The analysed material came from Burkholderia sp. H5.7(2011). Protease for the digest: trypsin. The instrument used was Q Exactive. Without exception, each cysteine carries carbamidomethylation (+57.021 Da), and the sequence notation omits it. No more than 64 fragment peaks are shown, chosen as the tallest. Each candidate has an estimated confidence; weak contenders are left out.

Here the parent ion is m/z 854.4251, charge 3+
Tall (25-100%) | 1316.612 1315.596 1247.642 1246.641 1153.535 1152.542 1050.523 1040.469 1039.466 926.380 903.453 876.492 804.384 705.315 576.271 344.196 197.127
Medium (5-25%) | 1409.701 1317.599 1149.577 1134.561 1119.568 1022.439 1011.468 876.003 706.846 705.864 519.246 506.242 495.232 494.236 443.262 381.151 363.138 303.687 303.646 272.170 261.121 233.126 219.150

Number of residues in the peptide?
Its length is 22 residues.

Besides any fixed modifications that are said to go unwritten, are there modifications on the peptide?
No reportable modification.

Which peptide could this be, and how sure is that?
ENHLTTDDLIYPVFVVEGTNER
Assignment confidence: 0.99
Runners-up: n/a

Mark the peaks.
197.127: int(PV)
233.126: int(YP-CO)
261.121: int(YP)
344.196: int(PVF)
363.138: b(3)-H2O
381.151: b(3)
443.262: int(PVFV)
494.236: b(4)
519.246: y(4)
576.271: y(5)
705.315: y(6)
706.846: b(12)++
804.384: y(7)
903.453: y(8)
926.380: b(8)
1011.468: a(9)
1022.439: b(9)-NH3
1039.466: b(9)
1040.469: b(9) iso1
1050.523: y(9)
1149.577: y(10)
1152.542: b(10)
1153.535: b(10) iso1
1246.641: y(11)
1247.642: y(11) iso1
1315.596: b(11)
1409.701: y(12)